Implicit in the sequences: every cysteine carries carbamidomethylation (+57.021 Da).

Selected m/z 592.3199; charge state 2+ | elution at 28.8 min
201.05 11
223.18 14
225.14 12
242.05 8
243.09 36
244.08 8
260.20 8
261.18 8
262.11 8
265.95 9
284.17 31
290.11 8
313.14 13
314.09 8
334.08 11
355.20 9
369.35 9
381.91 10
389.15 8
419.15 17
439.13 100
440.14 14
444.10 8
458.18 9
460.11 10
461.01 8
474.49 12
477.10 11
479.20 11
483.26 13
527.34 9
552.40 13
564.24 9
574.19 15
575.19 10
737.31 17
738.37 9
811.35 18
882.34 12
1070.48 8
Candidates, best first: {"ISTAGTTIPVSH": "almost certain, 99%"}
Modifications: none
Calculated mass: 1182.6245 Da
Matched intensity: 42%
Source protein: Iron-uptake system-binding protein (feuA, P40409)
Measured neutral mass: 1182.625 Da
Peptide ends: one end was not made by the enzyme
Order taken from the database: G5-I8, P9-V10, S11-H12
Annotated peaks: 201.05 is b2+; 243.09 is y2+; 284.17 is b3-H2O+; 355.20 is b4-H2O+; 439.13 is y4+; 440.14 is y4+ isotope; 811.35 is y8+; 882.34 is y9+; 1070.48 is y11+

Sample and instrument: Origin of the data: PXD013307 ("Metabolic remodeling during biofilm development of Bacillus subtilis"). Biological source: Bacillus subtilis subsp. subtilis NCIB 3610 = ATCC 6051 = DSM 10. Sample conditions: strain: NCIB 3610; material: pellicle biofilm cells; time: 28 h. Digestion enzyme: trypsin. Acquired with HCD fragmentation. MS2 resolution: low (0.5 m/z tolerance).